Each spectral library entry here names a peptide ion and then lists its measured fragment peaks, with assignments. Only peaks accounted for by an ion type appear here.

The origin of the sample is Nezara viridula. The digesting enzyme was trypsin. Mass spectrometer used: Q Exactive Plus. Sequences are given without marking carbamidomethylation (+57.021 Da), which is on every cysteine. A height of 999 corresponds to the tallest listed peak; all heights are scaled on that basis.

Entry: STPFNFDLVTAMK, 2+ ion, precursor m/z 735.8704
120.081	222	imm(F)
129.102	37	y1-H2O
130.087	43	y1-NH3
147.113	165	y1
161.092	194	a2
189.087	125	b2
217.133	528	internal-PF-CO
245.128	360	internal-PF
262.119	31	internal-FN
268.132	32	b3-H2O
278.153	101	y2
349.190	90	y3
359.172	238	internal-PFN
450.236	196	y4
506.243	35	internal-PFNF
549.308	96	y5
621.268	118	internal-PFNFD
633.320	113	y11-NH3++
641.828	999	y11++
662.389	138	y6
777.416	300	y7
924.487	315	y8
1038.528	581	y9
1185.599	289	y10
1282.646	266	y11
Certainty: 0.99

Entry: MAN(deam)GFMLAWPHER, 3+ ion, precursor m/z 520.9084
110.071	27	imm(H)
120.081	227	imm(F)
157.133	32	internal-LA-CO
159.092	368	imm(W)
175.090	480	a2
175.119	111	y1
185.129	40	internal-LA
203.085	175	b2
217.137	43	internal-ML-CO
221.115	29	y3++
235.119	48	internal-PH
245.132	27	internal-ML
251.123	30	internal-FM-CO
269.640	117	y4++
279.116	52	internal-FM
304.162	58	y2
316.168	30	internal-MLA
320.124	183	internal-N(deam)GF
336.137	29	internal-GFM
354.167	47	y5-NH3++
362.680	34	y5++
391.161	37	internal-AN(deam)GF
441.220	75	y3
451.164	95	internal-N(deam)GFM
454.739	34	y7++
538.273	999	y4
653.243	26	b6
679.816	27	y11++
680.319	28	y11++ 13C
715.341	25	y12++
715.842	27	y12++ 13C
724.352	453	y5
795.388	575	y6
908.471	314	y7
1039.513	153	y8
Certainty: 0.95

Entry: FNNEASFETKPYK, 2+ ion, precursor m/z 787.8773
120.081	958	imm(F)
129.103	293	y1-H2O
147.113	259	y1
229.093	170	internal-NN
230.149	215	internal-TK
244.091	333	internal-NE
262.119	727	b2
310.176	187	y2
315.130	140	internal-NEA
358.138	76	internal-NNE
359.135	145	b3-NH3
376.162	242	b3
407.229	965	y3
488.177	171	b4-NH3
505.205	254	b4
535.323	196	y4
576.239	128	b5
636.372	292	y5
657.324	240	y11++
714.346	233	y12++
765.416	159	y6
779.370	285	parent-NH3++
912.488	517	y7
999.513	875	y8
1052.537	68	y9-H2O
1070.553	999	y9
1199.593	274	y10
1313.630	445	y11
Certainty: 0.99

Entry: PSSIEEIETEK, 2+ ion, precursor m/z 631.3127
129.102	345	y1-H2O
130.086	95	y1-NH3
147.113	381	y1
157.097	769	a2
167.081	96	b2-H2O
185.092	588	b2
254.113	325	b3-H2O
272.124	344	b3
367.197	103	b4-H2O
377.203	142	y3
506.242	120	y4
748.367	275	y6
877.414	481	y7
990.491	257	y8
1077.534	714	y9
1164.558	999	y10
Certainty: 0.99